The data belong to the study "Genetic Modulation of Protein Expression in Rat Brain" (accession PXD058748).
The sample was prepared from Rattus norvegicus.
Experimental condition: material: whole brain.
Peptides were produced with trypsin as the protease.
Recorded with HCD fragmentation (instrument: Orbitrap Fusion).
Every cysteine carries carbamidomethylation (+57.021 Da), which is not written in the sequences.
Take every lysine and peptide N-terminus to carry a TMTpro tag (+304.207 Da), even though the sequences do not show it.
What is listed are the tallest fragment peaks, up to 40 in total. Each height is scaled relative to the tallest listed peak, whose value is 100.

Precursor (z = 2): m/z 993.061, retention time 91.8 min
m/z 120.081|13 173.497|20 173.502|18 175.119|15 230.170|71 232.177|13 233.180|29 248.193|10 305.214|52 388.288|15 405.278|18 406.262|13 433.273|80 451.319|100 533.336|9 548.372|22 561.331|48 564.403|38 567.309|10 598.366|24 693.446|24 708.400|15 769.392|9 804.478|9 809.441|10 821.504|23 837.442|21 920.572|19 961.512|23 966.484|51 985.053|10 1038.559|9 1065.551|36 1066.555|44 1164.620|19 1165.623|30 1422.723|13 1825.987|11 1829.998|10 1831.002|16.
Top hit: QQFEEVVQELK (99%)
PTMs: only the fixed ones; Formula: C77[13C]14H147N17[15N]4O27; Theoretical neutral mass: 1984.1126 Da; Explained intensity: 61%; Protein's organism: Rattus norvegicus; Precursor neutral mass: 1984.107 Da; Residues the ladder does not order: none
Ion assignments: {"y1+": 451.319, "y2+": 564.403, "y3+": 693.446, "y4+": 821.504, "y5+": 920.572, "b1+": 433.273, "b2+": 561.331, "b3+": 708.400, "b4+": 837.442, "b5+": 966.484, "b6+": 1065.551, "b7+": 1164.620, "y4-NH3+": 804.478, "a1+": 405.278, "a2+": 533.336, "F immonium": 120.081, "intact tag": 305.214, "b6+ isotope": 1066.555}